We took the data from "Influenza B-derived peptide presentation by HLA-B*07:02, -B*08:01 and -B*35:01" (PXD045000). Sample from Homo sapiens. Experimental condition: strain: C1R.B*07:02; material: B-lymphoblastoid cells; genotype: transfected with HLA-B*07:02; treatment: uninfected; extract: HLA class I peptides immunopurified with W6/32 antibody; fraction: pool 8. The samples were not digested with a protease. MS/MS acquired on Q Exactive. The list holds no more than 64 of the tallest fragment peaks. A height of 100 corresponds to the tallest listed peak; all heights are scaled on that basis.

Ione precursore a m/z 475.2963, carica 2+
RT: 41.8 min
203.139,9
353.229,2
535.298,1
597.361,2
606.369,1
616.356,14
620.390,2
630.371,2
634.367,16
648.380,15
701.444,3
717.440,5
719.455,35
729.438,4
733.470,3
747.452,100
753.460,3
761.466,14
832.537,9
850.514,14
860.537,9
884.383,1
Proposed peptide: VPRPPSLLA [99%]
PTMs: none | Chemical formula: C44H76N12O11 | Monoisotopic mass: 948.5757 Da | Bond coverage: 6 of 8 | Source protein: Disco-interacting protein 2 homolog A (DIP2A, Q14689) | Protein positions: 329-337 | Neutral mass: 948.578 Da
Fragment annotation: y2+ (203.14); b3+ (353.23); internal-PRPPS (535.30); y6+ (597.36); a6+ (606.37); b6-H2O+ (616.36); b6+ (634.37); internal-PRPPSL (648.38); a7+ (719.46); b7-H2O+ (729.44); b7+ (747.45); y7+ (753.46); a8+ (832.54); y8+ (850.51); b8+ (860.54)